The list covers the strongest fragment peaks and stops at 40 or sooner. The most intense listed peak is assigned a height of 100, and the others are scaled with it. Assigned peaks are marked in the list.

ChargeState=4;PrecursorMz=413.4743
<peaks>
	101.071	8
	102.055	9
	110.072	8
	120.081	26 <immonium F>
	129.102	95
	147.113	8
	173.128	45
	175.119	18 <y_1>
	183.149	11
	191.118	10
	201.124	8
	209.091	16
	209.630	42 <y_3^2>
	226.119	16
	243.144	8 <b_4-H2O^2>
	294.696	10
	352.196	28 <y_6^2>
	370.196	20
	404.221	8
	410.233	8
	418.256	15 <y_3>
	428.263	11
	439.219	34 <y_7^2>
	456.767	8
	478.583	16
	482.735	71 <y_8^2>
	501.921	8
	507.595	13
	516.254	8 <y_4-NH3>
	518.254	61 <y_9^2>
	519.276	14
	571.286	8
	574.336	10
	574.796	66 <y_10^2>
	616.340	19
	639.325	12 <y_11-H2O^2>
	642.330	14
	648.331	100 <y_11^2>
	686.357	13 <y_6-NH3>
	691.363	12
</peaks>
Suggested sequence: INKFLASC(+71.04)GIDSRR (strong, 90%)
Theoretical neutral mass: 1649.8672 Da | Error: +0.6 ppm | Bonds covered: 8 of 13 | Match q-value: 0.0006 | Protein: Pseudouridine synthase (Amuc_0242, B2UMD6) | Protein's organism: Akkermansia muciniphila | Measured neutral mass: 1649.868 Da | Residues the ladder does not order: I1-K3, G9-D11, S12-R13

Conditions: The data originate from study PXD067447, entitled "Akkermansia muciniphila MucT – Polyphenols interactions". Sample: Akkermansia muciniphila ATCC BAA-835. Sample details: strain: MucT (ATCC BAA-835); material: cells; medium: basal medium; treatment: vehicle control; time: 12 h. Proteins were digested with trypsin. Fragmentation: HCD; instrument: Orbitrap Exploris 480.